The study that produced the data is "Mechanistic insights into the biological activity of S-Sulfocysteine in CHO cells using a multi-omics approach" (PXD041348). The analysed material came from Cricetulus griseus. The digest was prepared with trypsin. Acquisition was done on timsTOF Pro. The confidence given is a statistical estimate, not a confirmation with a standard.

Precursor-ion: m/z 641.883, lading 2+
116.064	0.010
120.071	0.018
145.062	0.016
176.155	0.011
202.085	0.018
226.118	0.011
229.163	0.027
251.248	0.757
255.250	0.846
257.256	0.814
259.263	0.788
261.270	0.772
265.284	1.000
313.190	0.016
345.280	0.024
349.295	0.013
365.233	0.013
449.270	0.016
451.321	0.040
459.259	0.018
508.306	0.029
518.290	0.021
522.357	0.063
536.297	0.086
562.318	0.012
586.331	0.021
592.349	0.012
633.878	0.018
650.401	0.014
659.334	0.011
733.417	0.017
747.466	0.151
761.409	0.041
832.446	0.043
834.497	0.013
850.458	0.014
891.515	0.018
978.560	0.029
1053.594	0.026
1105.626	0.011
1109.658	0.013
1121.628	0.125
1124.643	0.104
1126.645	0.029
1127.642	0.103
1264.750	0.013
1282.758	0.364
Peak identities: 451.321: y1 +K[TMTpro], 522.357: y2 +A, 747.466: y4 +PQ, 834.497: y5 +S, 891.515: y6 +G, 449.270: b2 +[TMTpro]-SG, 536.297: b3 +S, 761.409: b5 +PQ, 832.446: b6 +A, 518.290: b3-H2O, 508.306: a3, 733.417: a5, 1282.758: precursor
ID: [TMTpro]-SGSPQAK[TMTpro] (0.90)
Modifications: a TMTpro tag on the N-terminus and a TMTpro tag on K7 | Chemical formula: C43[13C]14H97N11[15N]4O17 | Calculated monoisotopic mass: 1281.7538 Da | Intensity explained: 14% | Backbone bonds with an ion: 5 of 6